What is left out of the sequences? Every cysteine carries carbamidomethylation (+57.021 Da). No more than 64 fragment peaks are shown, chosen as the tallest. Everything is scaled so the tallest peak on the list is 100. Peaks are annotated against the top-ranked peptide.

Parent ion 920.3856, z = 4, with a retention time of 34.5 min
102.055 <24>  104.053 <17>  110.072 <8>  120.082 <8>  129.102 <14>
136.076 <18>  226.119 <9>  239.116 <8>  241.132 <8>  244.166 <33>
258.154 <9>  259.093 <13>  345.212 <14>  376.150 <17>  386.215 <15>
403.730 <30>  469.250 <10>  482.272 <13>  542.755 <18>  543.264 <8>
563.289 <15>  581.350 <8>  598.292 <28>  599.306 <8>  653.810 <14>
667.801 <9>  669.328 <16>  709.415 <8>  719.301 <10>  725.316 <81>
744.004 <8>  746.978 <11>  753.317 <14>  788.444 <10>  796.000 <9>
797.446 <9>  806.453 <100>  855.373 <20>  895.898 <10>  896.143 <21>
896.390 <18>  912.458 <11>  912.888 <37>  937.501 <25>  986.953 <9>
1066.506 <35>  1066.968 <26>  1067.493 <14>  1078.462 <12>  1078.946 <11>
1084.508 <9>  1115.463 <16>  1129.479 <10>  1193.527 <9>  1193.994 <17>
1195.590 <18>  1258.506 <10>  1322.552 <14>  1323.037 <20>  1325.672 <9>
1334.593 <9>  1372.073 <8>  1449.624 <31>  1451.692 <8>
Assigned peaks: 244.166 = y2, 345.212 = y3, 482.272 = y4, 581.350 = y5, 806.453 = y7, 403.730 = y7²⁺, 937.501 = y8, 469.250 = y8²⁺, 1195.590 = y10, 753.317 = y12²⁺, 1115.463 = y18²⁺, 258.154 = b2, 386.215 = b3, 598.292 = b5, 669.328 = b6, 912.458 = b8, 1084.508 = b10, 542.755 = b10²⁺, 1334.593 = b12, 667.801 = b12²⁺, 1449.624 = b13, 725.316 = b13²⁺, 855.373 = b15²⁺, 912.888 = b16²⁺, 129.102 = y1-H2O, 788.444 = y7-H2O, 653.810 = y11-H2O²⁺, 241.132 = b2-NH3, 1066.506 = b10-H2O, 1067.493 = b10-NH3, 1078.462 = b19-H2O²⁺, 1078.946 = b19-NH3²⁺, 1322.552 = b23-H3PO4²⁺, 895.898 = parent-H3PO4⁴⁺, 226.119 = int(QP), 239.116 = int(HT), 259.093 = int(EE), 376.150 = int(YDP), 102.055 = Imm-E, 104.053 = Imm-M, 110.072 = Imm-H, 120.082 = Imm-F, 136.076 = Imm-Y, 896.143 = parent-H3PO4⁴⁺ iso1, 896.390 = parent-H3PO4⁴⁺ iso2
Peptide: TRQPDAKDGDSYDPYDFSDT(ph)EEEMPQVHTPK
ID confidence: 0.65
Lower-ranked matches: TRQPDAKDGDSYDPYDFS(ph)DTEEEMPQVHTPK (0.30)
Protein match: DNA replication licensing factor MCM3 (MCM3, P25205)
Protein positions: 694-724
Organism: Homo sapiens
Neutral mass: 3677.513 Da

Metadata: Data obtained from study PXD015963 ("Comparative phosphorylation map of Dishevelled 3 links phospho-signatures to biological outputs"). The specimen is from Homo sapiens. Digested with trypsin. Acquired on LTQ Orbitrap Elite with HCD.